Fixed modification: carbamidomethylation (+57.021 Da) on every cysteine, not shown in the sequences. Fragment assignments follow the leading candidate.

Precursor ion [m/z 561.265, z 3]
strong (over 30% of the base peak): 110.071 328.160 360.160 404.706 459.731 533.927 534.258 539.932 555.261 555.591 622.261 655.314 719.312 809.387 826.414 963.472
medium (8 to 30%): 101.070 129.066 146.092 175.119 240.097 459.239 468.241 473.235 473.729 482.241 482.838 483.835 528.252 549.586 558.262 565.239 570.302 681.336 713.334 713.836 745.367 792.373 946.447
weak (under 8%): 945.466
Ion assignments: p-NH3(3+) at 555.591, y6(2+) at 360.160, y6-CH4SO at 655.314, y6 at 719.312, p-H2O(3+) at 555.261, imm. H at 110.071, y6-CH4SO(2+) at 328.160, b7 at 826.414, p-CH4SO(3+) at 539.932, b8 at 963.472, b7-NH3 at 809.387, b7-H2O(2+) at 404.706, y5 at 622.261, b8-NH3 at 946.447, y5-CH4SO at 558.262, y1 at 175.119, y12(2+) iso1 at 713.836, y12(2+) at 713.334, y12-CH4SO(2+) at 681.336, b8-NH3(2+) at 473.729, b8-H2O(2+) at 473.235, b2-NH3 at 240.097, b8(2+) at 482.241, y7-CH4SO at 792.373, y4 at 565.239, a1 at 101.070, b8-H2O at 945.466
Candidates:
  QQGLRQDHPGQM[Oxidation]DR, 90%
PTMs: oxidation on M12
Theoretical neutral mass: 1680.7750 Da
Backbone bonds with an ion: 6 of 13
Order not fixed by the main ion series: G3-D7, Q11-D13

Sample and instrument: The material is from Homo sapiens. The peptides come from proteins digested with trypsin. Fragmentation was done with HCD.